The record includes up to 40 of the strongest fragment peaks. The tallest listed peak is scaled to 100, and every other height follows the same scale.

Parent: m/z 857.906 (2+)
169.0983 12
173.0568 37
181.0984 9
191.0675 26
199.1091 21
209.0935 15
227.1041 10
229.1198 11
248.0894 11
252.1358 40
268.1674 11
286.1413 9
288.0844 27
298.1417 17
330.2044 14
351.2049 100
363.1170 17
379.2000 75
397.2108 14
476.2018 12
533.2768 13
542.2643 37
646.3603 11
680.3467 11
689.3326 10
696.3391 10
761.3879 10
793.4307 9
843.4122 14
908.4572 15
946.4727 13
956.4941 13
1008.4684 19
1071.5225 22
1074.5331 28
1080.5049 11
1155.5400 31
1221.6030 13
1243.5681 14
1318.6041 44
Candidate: EPAVYFKEQFLDGDG [near certain]
Modifications: none
Share of listed intensity explained: 64%
Cleavages seen: 9 of 14
Organism: Homo sapiens
Ions assigned: 379.2000 -> b4-H2O, 1318.6041 -> y11, 173.0568 -> y2-H2O, 542.2643 -> b5-H2O, 1155.5400 -> y10, 1074.5331 -> b9-H2O, 288.0844 -> int DGD, 191.0675 -> y2, 199.1091 -> a2, 1008.4684 -> y9, 363.1170 -> y4, 298.1417 -> b3, 209.0935 -> b2-H2O, 397.2108 -> b4, 533.2768 -> int FKEQ, 946.4727 -> b8-H2O, 1221.6030 -> b10-H2O, 169.0983 -> int PA, 476.2018 -> y5, 229.1198 -> int LD, 248.0894 -> y3, 268.1674 -> int PAV, 689.3326 -> b6-H2O, 227.1041 -> b2, 286.1413 -> int LDG

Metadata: The biological material was derived from Homo sapiens. Recorded for this sample: strain: Karpas-1106P; material: cells (cell line); health: primary mediastinal large B-cell lymphoma; extract: HLA class-I bound peptides (W6/32 immunopurification). The peptides were not produced by a protease digestion step. Precursors were fragmented using HCD; instrument: Q Exactive.